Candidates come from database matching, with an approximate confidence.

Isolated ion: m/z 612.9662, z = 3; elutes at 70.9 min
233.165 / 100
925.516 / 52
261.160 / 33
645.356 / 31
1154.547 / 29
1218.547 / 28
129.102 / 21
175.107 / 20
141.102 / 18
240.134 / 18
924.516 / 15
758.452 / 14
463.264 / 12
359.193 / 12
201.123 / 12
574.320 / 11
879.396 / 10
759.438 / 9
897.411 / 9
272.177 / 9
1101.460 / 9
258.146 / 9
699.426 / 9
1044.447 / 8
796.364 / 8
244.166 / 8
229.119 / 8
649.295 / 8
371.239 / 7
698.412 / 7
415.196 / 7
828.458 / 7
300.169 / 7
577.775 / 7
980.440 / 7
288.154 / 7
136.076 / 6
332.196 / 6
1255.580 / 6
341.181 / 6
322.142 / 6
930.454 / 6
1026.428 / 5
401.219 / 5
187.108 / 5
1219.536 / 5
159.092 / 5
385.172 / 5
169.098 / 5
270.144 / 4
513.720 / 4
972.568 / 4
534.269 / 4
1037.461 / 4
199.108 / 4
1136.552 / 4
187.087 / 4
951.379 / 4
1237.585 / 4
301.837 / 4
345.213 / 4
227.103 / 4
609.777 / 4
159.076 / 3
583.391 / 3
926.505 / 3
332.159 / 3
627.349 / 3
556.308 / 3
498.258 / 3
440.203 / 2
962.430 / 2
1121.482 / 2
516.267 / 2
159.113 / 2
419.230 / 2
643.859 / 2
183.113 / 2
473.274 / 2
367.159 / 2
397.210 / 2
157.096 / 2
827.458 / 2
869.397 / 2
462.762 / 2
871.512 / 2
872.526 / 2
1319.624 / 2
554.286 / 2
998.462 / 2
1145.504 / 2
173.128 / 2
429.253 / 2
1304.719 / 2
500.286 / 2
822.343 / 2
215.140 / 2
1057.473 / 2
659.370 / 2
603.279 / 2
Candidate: FIASVTPGIEHDFTM[Oxidation]GV (confidence 0.99)
Mods: oxidation on M15; Calculated monoisotopic mass: 1835.8764 Da; Precursor mass error: +0.2 ppm; Matched intensity: 37%; Bonds covered: 9 of 16; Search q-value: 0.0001; Protein match: Autophagy-related protein 3 (SMACR_05399, A0A8S8ZMV5); Location: 330-346; Organism: Sordaria macrospora; Observed mass: 1835.877 Da
Peak annotations: 157.10 [y2-H2O], 175.11 [y2], 233.17 [a2], 258.15 [y3-CH4SO], 261.16 [b2], 270.14 [int SVT-H2O], 288.15 [int SVT], 322.14 [y3], 332.20 [b3], 359.19 [y4-CH4SO], 397.21 [int PGIE], 401.22 [b4-H2O], 419.23 [b4], 500.29 [b5-H2O], 534.27 [int PGIEH], 577.78 [y11-CH4SO 2+], 609.78 [y11 2+], 649.30 [int PGIEHD], 822.34 [y7], 951.38 [y8], 1121.48 [y10], 1154.55 [y11-CH4SO], 1218.55 [y11]
Likely co-fragmented peptide: IWPEDLVPVR (2+, m/z 612.34): 300.17 [b2], 371.24 [y3], 583.39 [y5], 827.46 [y7], 924.52 [y8]

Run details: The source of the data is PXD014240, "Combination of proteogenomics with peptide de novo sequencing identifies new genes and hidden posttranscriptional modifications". Taxon: Sordaria macrospora. Sample conditions: strain: R19027 (wild type); genotype: wild type; genome: PRJNA391581; material: mycelium; time: 7 days; medium: BMM liquid medium; method: trypsin digestion, pH 8. Enzyme: trypsin.